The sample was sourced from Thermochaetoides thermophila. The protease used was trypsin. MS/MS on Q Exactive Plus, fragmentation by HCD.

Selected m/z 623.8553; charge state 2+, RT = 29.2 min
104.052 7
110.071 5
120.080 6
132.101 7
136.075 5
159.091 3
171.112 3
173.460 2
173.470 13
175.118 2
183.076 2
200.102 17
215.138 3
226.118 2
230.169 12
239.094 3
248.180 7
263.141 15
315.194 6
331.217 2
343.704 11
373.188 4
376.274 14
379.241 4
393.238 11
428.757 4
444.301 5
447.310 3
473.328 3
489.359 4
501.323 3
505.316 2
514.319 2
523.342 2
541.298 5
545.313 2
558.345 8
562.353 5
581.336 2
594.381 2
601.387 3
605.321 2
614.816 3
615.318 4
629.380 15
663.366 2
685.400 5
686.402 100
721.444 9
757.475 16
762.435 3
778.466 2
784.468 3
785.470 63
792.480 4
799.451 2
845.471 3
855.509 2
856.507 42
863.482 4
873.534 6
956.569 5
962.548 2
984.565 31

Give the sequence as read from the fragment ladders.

Precursor m/z 623.8553, charge 2+, neutral mass 1245.696 Da.

b series, read from the N-terminus, starting from a proton (1.007):
b1 331.217: +330.210 = T with the terminal +229.16
b2 444.301: +113.084 = L/I
b3 501.323: +57.022 = G
b4 558.345: +57.022 = G
b5 629.380: +71.035 = A
b6 686.402: +57.022 = G
b7 785.470: +99.068 = V
b8 856.507: +71.037 = A
b9 984.565: +128.058 = Q
MH+ less water exceeds the last b ion by 244.13, corresponding to maybe F + P, or L/I + M; order not shown

Sequence with mass gaps: [TMT6plex]-TLGGAGVAQ<gap 244.13>. L stands for leucine or isoleucine, which have the same mass.

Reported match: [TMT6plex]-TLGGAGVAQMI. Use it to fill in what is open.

MI weighs 244.125, for the gap of 244.13.
Whole peptide: calculated 1245.695 Da, measured 1245.696.

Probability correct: 0.99
Peak assignments:
686.402: b6
785.470: b7
856.507: b8
984.565: b9
200.102: internal-AQ
757.475: a7
629.380: b5
263.141: y2
230.169: intact tag
558.345: b4
132.101: y1
104.052: Imm-M
956.569: a9
444.301: b2
373.188: y3-H2O
601.387: a5
171.112: internal-LG
501.323: b3
473.328: a3
331.217: b1